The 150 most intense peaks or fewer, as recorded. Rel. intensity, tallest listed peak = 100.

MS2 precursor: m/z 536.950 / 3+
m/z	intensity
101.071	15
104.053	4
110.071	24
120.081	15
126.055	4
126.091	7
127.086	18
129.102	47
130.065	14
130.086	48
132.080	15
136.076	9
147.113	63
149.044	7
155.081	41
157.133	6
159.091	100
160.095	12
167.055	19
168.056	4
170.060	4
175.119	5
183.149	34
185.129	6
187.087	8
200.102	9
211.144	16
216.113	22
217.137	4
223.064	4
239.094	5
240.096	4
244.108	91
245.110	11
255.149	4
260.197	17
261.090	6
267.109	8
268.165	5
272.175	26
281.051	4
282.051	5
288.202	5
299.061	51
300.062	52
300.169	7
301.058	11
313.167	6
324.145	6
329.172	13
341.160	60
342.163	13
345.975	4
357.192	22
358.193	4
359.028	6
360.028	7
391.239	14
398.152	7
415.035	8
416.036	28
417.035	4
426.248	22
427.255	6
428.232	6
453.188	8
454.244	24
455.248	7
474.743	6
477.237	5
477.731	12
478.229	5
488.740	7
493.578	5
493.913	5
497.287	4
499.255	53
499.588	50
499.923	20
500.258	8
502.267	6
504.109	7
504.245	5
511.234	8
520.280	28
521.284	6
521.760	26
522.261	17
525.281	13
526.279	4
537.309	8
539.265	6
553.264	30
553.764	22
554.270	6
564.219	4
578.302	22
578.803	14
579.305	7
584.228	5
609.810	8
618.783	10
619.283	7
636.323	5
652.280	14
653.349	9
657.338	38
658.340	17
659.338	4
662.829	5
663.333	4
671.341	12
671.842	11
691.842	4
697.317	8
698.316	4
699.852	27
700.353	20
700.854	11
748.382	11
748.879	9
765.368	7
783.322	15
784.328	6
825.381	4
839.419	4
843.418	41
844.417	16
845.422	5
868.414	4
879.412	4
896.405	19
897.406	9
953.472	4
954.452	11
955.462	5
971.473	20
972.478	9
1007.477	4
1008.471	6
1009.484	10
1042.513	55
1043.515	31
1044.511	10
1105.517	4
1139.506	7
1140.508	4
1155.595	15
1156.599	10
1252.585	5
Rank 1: LPGWIAQWHEMIK
Certainty: 0.99
Other candidates: -
PTMs: none | Formula: C77H113N19O17S | Calculated mass: 1607.8283 Da | Explained intensity: 72% | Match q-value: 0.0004 | Protein match: Citrate synthase (citA, Q9R339) | Observed mass: 1607.828 Da | Stretches of unproven order: none
Ions assigned: 159.091 -> Imm-W, 244.108 -> GW internal, 147.113 -> y1, 341.160 -> PGW internal, 1042.513 -> y8, 499.255 -> y12+++, 499.588 -> y12+++ 13C, 130.086 -> y1-NH3, 129.102 -> y1-H2O, 155.081 -> PG internal, 843.418 -> y6, 657.338 -> y5, 183.149 -> a2, 1043.515 -> y8 13C, 520.280 -> y4, 699.852 -> y11++, 521.760 -> y8++, 272.175 -> WI-CO internal, 110.071 -> Imm-H, 454.244 -> b4, 578.302 -> y9++, 216.113 -> GW-CO internal, 426.248 -> a4, 357.192 -> GWI internal, 700.353 -> y11++ 13C, 971.473 -> y7, 499.923 -> y12+++ 13C2, 127.086 -> PG-CO internal, 658.340 -> y5 13C, 522.261 -> y8++ 13C, 260.197 -> y2, 844.417 -> y6 13C, 211.144 -> b2, 101.071 -> Imm-Q, 1155.595 -> y9, 578.803 -> y9++ 13C, 391.239 -> y3, 329.172 -> y5++, 342.163 -> PGW internal 13C, 525.281 -> PGWIA internal, 477.731 -> y7-NH3++, 671.341 -> y10++, 160.095 -> Imm-W 13C, 748.382 -> y12++, 954.452 -> y7-NH3, 671.842 -> y10++ 13C, 700.854 -> y11++ 13C2, 245.110 -> GW internal 13C, 1156.599 -> y9 13C, 1044.511 -> y8 13C2, 972.478 -> y7 13C, 748.879 -> y12++ 13C, 200.102 -> AQ internal, 500.258 -> y12+++ 13C3, 267.109 -> HE internal, 453.188 -> WHE internal, 511.234 -> HEMI internal, 609.810 -> b10++, 455.248 -> b4 13C, 300.169 -> WI internal, 398.152 -> HEM internal, 579.305 -> y9++ 13C2, 427.255 -> a4 13C, 502.267 -> y4-H2O, 261.090 -> EM internal, 428.232 -> GWIA internal, 521.284 -> y4 13C, 324.145 -> WH internal, 157.133 -> IA-CO internal, 185.129 -> IA internal, 477.237 -> y7-H2O++, 845.422 -> y6 13C2, 584.228 -> WHEM internal, 478.229 -> y7-NH3++ 13C, 268.165 -> b3, 662.829 -> y10-NH3++, 955.462 -> y7-NH3 13C, 358.193 -> GWI internal 13C, 659.338 -> y5 13C2, 953.472 -> y7-H2O, 663.333 -> y10-NH3++ 13C, 104.053 -> Imm-M

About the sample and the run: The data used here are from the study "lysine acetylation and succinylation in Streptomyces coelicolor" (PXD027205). Sample source (organism): Streptomyces coelicolor. Recorded for this sample: strain: M145; material: mycelium cells; medium: TSB with 50 mM glucose; time: log phase, 2 days. Protein cleavage by trypsin. Acquisition details: instrument Q Exactive HF-X, fragmentation HCD.